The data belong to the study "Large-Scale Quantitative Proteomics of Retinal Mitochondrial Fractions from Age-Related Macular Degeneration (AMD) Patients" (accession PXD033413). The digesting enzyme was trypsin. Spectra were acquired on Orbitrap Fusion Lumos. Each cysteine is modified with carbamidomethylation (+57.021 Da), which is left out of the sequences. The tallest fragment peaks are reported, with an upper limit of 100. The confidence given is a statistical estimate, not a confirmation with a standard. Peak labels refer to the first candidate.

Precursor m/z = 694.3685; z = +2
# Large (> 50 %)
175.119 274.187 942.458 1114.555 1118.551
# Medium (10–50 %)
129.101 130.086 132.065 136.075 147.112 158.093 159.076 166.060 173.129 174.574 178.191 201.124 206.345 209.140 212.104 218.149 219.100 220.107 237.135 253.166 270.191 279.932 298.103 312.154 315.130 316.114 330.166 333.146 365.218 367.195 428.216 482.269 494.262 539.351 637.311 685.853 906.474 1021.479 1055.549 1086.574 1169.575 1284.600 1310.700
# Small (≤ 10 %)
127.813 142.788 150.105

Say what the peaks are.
{"158.093": "y1-NH3", "175.119": "y1", "253.166": "b2-NH3", "270.191": "b2", "274.187": "y2", "482.269": "b4", "685.853": "prec-NH3++", "906.474": "y7", "1021.479": "y8", "1114.555": "b9", "1118.551": "y9"}

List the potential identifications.
IRPDNELFEVR (very strong)